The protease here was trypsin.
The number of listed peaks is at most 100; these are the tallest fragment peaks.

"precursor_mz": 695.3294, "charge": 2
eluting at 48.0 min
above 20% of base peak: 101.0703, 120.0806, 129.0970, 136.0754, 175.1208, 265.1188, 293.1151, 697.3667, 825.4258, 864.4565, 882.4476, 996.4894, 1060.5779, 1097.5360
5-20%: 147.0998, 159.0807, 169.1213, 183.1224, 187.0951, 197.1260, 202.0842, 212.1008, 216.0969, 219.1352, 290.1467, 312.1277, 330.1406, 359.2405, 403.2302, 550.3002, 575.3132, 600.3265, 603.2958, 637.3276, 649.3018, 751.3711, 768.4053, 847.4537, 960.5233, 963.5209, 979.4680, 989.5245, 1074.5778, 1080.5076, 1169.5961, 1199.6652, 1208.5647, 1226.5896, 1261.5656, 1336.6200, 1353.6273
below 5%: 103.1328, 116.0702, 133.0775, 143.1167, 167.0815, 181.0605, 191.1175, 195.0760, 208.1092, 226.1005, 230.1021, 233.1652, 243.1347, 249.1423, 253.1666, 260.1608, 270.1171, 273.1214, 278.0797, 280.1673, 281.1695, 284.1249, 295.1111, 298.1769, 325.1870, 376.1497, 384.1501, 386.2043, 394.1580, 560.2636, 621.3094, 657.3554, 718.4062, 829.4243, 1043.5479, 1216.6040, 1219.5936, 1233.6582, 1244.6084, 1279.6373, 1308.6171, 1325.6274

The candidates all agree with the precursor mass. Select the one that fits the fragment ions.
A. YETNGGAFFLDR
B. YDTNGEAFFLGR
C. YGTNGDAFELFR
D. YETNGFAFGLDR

A = YETNGGAFFLDR. Matched b and y ions stand at 13 for A, 2 for B, 2 for C and 10 for D.

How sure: confident
Assignments: y1 = 175.12, y2 = 290.15, y3 = 403.23, y4 = 550.30, y5 = 697.37, y6 = 768.41, y7 = 825.43, y8 = 882.45, y9 = 996.49, y10 = 1097.54, y11 = 1226.59, b2 = 293.12, b3 = 394.16, y2-NH3 = 273.12, y3-NH3 = 386.20, y6-NH3 = 751.37, y9-NH3 = 979.47, y10-NH3 = 1080.51, y11-H2O = 1208.56, b3-H2O = 376.15, a2 = 265.12, TN internal = 216.10, TNGG internal = 330.14, imm F = 120.08, imm Y = 136.08